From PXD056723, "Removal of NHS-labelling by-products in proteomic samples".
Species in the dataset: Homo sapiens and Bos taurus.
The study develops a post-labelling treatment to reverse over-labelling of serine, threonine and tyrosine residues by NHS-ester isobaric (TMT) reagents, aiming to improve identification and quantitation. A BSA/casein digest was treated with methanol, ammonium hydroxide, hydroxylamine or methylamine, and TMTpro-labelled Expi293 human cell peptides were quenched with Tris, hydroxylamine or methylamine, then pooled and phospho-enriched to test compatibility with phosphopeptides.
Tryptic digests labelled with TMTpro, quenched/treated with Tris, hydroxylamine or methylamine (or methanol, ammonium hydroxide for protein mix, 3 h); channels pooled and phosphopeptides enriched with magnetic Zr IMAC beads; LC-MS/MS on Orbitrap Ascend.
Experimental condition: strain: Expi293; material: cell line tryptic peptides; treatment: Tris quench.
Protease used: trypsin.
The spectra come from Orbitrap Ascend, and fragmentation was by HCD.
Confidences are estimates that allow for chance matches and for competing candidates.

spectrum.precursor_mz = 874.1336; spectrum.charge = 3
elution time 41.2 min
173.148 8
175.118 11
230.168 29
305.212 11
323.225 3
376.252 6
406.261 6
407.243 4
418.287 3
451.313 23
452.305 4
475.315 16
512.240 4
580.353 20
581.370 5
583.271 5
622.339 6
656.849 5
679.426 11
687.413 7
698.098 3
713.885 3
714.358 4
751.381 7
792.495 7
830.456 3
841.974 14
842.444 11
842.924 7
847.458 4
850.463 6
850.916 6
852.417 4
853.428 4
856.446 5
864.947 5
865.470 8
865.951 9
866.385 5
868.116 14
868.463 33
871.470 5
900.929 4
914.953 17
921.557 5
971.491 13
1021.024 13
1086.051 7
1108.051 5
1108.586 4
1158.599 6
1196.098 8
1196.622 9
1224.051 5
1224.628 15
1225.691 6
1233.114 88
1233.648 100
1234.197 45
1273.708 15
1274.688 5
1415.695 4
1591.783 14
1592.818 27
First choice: [+304.2071]-TSEEEK[+304.2071]NGSEELVEK[+304.2071]
Posterior probability: 99%
Could also be: none close
Monoisotopic mass: 2619.4061 Da; Intensity explained: 22%; Cleavages seen: 9 of 14; Protein: Integrin-linked kinase-associated serine/threonine phosphatase 2C (ILKAP, Q9H0C8); Protein positions: 81-95; Taxon: Homo sapiens; Precursor neutral mass: 2619.379 Da
What each peak is:
m/z 305.212: cleaved tag
m/z 406.261: b_1
m/z 451.313: y_1
m/z 580.353: y_2
m/z 622.339: b_3
m/z 679.426: y_3
m/z 713.885: b_7^2
m/z 751.381: b_4
m/z 868.463: prec-NH3^3
m/z 914.953: b_11^2
m/z 921.557: y_5
m/z 971.491: b_12^2
m/z 1021.024: b_13^2